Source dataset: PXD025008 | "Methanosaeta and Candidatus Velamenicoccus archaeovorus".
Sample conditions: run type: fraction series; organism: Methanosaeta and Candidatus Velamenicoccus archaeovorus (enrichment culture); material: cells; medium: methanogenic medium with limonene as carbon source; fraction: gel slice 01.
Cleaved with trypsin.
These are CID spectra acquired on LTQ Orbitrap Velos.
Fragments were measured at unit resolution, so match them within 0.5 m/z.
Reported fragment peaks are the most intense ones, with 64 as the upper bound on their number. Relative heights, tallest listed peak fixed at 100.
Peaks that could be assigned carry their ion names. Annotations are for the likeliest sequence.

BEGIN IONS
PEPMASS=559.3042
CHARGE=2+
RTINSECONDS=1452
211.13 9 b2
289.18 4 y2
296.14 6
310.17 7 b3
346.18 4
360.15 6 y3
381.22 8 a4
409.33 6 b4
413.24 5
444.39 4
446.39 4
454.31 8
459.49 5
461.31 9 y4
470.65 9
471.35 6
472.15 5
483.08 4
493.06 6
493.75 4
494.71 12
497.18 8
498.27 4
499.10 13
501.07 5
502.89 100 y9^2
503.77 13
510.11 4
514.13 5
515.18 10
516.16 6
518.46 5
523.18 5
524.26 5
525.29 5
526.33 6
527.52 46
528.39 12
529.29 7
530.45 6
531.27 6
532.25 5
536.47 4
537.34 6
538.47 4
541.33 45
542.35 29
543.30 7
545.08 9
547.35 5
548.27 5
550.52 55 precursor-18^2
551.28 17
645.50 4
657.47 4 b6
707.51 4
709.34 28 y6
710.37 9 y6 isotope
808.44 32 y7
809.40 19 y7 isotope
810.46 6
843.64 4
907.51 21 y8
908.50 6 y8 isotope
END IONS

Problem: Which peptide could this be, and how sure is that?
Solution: LPVVM[+15.9949]TTANR, probability 0.99

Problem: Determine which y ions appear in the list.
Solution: y2, y3, y4, y6, y7, y8 and y9.